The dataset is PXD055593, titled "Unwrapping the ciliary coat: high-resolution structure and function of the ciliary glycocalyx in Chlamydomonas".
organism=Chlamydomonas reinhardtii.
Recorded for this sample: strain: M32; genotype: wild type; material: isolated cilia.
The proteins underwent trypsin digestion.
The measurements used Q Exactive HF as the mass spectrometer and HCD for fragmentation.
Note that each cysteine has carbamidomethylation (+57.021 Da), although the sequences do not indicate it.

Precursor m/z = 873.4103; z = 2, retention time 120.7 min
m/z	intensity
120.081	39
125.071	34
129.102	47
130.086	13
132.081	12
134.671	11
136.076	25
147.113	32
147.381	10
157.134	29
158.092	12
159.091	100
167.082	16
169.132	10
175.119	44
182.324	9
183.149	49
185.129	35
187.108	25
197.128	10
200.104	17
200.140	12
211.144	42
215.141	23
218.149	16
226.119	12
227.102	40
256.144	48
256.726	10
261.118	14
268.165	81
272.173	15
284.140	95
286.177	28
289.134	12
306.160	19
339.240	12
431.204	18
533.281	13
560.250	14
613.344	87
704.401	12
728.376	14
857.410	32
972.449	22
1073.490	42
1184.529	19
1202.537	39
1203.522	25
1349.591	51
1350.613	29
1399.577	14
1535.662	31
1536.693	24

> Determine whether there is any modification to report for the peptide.
None.

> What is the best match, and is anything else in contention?
LPWFETDEDAGAARPA
Match confidence: firm, 99%

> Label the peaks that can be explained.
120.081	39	imm. F
125.071	34	?
129.102	47	?
130.086	13	?
132.081	12	?
134.671	11	?
136.076	25	?
147.113	32	?
147.381	10	?
157.134	29	?
158.092	12	?
159.091	100	imm. W
167.082	16	?
169.132	10	?
175.119	44	?
182.324	9	?
183.149	49	a2
185.129	35	?
187.108	25	y2
197.128	10	?
200.104	17	AGA internal
200.140	12	?
211.144	42	b2
215.141	23	?
218.149	16	?
226.119	12	?
227.102	40	?
256.144	48	?
256.726	10	?
261.118	14	?
268.165	81	?
272.173	15	?
284.140	95	?
286.177	28	?
289.134	12	?
306.160	19	?
339.240	12	?
431.204	18	?
533.281	13	?
560.250	14	PWFE internal
613.344	87	y7
704.401	12	?
728.376	14	y8
857.410	32	y9
972.449	22	y10
1073.490	42	y11
1184.529	19	y12-18
1202.537	39	y12
1203.522	25	?
1349.591	51	y13
1350.613	29	?
1399.577	14	?
1535.662	31	y14
1536.693	24	?